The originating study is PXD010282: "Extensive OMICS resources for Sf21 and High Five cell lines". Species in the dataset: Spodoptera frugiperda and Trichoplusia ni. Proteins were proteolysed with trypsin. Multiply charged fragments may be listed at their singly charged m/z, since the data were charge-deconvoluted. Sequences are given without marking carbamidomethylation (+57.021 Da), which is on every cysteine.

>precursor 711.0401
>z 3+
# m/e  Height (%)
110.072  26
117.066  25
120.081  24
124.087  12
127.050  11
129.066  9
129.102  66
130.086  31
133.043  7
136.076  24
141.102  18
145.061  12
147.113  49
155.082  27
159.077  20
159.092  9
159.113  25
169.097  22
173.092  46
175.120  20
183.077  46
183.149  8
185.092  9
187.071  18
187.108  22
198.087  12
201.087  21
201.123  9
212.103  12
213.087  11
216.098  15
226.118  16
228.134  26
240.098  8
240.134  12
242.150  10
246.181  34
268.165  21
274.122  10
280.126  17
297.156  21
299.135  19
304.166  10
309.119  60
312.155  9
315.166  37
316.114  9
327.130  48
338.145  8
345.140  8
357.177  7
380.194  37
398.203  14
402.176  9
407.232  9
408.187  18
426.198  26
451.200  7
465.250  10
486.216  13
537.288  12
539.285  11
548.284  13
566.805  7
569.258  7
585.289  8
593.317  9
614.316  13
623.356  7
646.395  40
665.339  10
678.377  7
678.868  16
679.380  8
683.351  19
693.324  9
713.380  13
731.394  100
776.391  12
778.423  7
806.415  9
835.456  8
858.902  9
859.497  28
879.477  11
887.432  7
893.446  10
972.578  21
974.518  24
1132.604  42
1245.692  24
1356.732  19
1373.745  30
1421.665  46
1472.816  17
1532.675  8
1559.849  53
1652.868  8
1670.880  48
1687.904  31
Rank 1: EAGSVQSVQLCLKPSTAEVK
Confidence: 99%
PTMs: only the fixed ones
Monoisotopic mass: 2130.0991 Da
Precursor mass error: -0.3 ppm
Share of listed intensity explained: 50%
Protein match: Ribosomal RNA-processing protein 7 homolog A (LOC118272662, A0A9R0D999)
Species: Spodoptera frugiperda
Neutral mass: 2130.098 Da
Order taken from the database: E1-A2, G3-S4, P14-E18
Marked peaks: 147.113: y(1); 246.181: y(2); 731.394: y(7); 859.497: y(8); 972.578: y(9); 1132.604: y(10); 566.805: y(10)++; 1245.692: y(11); 1373.745: y(12); 1472.816: y(13); 1559.849: y(14); 1687.904: y(15); 201.087: b(2); 345.140: b(4); 129.102: y(1)-H2O; 130.086: y(1)-NH3; 713.380: y(7)-H2O; 1356.732: y(12)-NH3; 678.377: y(12)-H2O++; 678.868: y(12)-NH3++; 1670.880: y(15)-NH3; 835.456: y(15)-H2O++; 183.077: b(2)-H2O; 240.098: b(3)-H2O; 327.130: b(4)-H2O; 426.198: b(5)-H2O; 173.092: a(2); 198.087: int. AGS-H2O; 216.098: int. AGS; 297.156: int. SVQ-H2O; 315.166: int. SVQ; 357.177: int. PSTA; 402.176: int. QLC; 486.216: int. PSTAE; 585.289: int. PSTAEV; 133.043: Imm-C(cam); 679.380: y(12)-NH3++ iso1